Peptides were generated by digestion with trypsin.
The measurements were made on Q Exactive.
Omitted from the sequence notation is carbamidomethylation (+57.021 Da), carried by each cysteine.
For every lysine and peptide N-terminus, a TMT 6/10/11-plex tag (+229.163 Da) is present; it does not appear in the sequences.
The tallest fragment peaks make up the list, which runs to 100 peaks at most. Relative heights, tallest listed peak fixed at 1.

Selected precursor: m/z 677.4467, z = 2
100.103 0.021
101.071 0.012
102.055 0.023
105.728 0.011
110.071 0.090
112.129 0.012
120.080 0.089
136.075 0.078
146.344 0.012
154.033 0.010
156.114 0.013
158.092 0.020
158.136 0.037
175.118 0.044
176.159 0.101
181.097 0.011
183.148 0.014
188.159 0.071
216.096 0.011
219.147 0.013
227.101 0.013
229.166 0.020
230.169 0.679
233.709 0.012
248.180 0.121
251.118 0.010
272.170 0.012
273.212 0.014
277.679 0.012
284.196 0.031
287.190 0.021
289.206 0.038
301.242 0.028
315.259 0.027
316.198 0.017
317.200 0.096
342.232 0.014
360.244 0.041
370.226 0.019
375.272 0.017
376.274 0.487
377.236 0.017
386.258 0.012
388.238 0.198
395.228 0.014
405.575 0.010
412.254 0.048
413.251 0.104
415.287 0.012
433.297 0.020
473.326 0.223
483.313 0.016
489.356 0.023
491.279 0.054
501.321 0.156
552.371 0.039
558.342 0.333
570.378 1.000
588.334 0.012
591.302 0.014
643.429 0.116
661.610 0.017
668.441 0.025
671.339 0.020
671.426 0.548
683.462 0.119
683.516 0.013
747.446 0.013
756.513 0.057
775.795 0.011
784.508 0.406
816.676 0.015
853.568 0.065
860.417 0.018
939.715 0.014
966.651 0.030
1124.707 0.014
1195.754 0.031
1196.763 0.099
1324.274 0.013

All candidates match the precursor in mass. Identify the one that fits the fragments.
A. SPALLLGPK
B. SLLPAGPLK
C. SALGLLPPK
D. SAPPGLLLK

Choice C, SALGLLPPK.

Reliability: very strong
Peak identities:
  376.274 y1
  473.326 y2
  570.378 y3
  683.462 y4
  342.232 y4 2+
  853.568 y6
  966.651 y7
  317.200 b1
  388.238 b2
  501.321 b3
  558.342 b4
  671.426 b5
  784.508 b6
  552.371 y3-H2O
  370.226 b2-H2O
  483.313 b3-H2O
  289.206 a1
  360.244 a2
  643.429 a5
  756.513 a6
  668.441 prec-H2O 2+
  284.196 int. LGL
  230.169 intact tag